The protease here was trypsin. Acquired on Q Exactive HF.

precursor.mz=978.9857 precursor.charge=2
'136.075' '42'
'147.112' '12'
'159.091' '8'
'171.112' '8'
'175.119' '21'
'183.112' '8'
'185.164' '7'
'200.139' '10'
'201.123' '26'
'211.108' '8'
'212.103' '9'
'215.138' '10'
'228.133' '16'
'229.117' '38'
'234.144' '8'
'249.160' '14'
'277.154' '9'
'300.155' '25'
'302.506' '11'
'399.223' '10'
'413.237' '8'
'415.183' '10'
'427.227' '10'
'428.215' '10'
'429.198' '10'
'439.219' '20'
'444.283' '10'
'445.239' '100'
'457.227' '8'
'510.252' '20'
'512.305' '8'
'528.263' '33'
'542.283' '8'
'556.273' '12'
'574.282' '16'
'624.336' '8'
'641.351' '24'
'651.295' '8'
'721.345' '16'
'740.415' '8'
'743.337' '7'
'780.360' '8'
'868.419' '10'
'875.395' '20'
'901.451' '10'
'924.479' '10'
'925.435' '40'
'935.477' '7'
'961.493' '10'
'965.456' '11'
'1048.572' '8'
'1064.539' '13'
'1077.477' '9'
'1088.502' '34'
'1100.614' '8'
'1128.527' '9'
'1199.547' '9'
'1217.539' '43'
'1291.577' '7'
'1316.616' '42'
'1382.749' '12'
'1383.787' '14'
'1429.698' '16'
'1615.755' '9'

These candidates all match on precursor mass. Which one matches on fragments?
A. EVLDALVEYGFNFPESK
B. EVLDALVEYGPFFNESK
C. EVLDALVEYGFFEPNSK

Answer: C (EVLDALVEYGFFEPNSK). b and y ions matched: 15 for A, 14 for B and 17 for C.

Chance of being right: 99%
Peak identities: 136.075 = imm Y, 147.112 = y1, 201.123 = a2, 211.108 = b2-H2O, 212.103 = int. PN, 229.117 = b2, 234.144 = y2, 300.155 = int. LDA, 399.223 = int. VLDA, 413.237 = int. LDAL, 427.227 = y4-H2O, 428.215 = y4-NH3, 439.219 = b4-H2O, 445.239 = y4, 457.227 = b4, 510.252 = b5-H2O, 528.263 = b5, 556.273 = y5-H2O, 574.282 = y5, 641.351 = b6, 721.345 = y6, 740.415 = b7, 868.419 = y7, 925.435 = y8, 1088.502 = y9, 1199.547 = y10-H2O, 1217.539 = y10, 1316.616 = y11, 1429.698 = y12, 1615.755 = y14